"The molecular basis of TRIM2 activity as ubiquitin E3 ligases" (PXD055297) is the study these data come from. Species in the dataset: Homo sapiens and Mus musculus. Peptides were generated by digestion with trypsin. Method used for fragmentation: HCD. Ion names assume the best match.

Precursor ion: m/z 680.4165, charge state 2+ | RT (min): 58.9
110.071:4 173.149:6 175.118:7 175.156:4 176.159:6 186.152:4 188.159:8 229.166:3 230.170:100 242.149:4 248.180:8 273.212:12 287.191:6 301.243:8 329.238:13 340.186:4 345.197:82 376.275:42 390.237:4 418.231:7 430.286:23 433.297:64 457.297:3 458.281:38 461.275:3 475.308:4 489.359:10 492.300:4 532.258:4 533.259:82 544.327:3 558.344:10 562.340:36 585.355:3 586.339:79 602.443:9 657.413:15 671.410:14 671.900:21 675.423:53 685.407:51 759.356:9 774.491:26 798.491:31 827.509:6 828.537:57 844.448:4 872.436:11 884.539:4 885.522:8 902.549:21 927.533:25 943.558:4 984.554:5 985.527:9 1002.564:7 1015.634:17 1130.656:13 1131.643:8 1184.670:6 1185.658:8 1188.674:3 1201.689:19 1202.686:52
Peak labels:
376.275: y1
433.297: y2
562.340: y3
675.423: y4
774.491: y5
902.549: y6
1015.634: y7
345.197: b1
458.281: b2
586.339: b3
685.407: b4
798.491: b5
927.533: b6
984.554: b7
544.327: y3-18
657.413: y4-18
884.539: y6-18
885.522: y6-17
430.286: a2
558.344: a3
671.410: prec-18^2
671.900: prec-17^2
242.149: internal-IQ
230.170: intact tag
Top candidate: [+229.1629]-DIQVLEGK[+229.1629]
Conf.: almost certain
PTMs: a TMT 6/10/11-plex tag on the N-terminus and a TMT 6/10/11-plex tag on K8
Calculated mass: 1358.8175 Da
Mass error: +0.7 ppm
Backbone bonds with an ion: 7 of 7
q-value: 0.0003
From protein: NudC domain-containing protein 1 (Nudcd1, Q6PIP5)
Location: 316-323
Species: Mus musculus
Precursor neutral mass: 1358.818 Da
Stretches of unproven order: none